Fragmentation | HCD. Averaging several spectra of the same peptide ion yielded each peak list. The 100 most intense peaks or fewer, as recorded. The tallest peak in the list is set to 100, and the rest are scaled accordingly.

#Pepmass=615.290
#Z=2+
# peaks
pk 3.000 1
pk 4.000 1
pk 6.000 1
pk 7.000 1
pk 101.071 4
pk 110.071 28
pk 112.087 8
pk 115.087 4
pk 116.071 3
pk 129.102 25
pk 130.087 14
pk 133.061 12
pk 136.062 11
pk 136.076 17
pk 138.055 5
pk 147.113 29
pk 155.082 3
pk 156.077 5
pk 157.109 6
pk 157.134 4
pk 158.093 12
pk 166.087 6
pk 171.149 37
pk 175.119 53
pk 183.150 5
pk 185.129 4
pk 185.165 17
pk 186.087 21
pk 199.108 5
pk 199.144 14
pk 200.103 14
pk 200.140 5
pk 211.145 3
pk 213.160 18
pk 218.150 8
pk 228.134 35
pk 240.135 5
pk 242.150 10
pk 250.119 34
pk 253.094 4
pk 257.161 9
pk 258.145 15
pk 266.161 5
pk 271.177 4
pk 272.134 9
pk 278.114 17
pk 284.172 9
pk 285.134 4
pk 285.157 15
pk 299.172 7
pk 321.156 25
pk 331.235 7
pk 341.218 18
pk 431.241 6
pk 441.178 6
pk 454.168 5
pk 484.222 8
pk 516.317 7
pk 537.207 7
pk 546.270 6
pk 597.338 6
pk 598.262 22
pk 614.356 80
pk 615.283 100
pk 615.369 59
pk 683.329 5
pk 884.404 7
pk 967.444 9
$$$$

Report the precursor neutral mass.
1228.565 Da, i.e. (m/z − 1.00728) × 2.

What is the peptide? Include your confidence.
VVM(ox)SNHDFHK
Assignment confidence: 0.99
Alternatives: none close

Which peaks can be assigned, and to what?
110.071 imm H
129.102 y1-H2O
130.087 y1-NH3
147.113 y1
171.149 a2
199.144 b2
266.161 y2-H2O
284.172 y2
431.241 y3
454.168 SNHD internal
546.270 y4
615.283 prec^2+
683.329 y5
884.404 y7
967.444 y8-CH4SO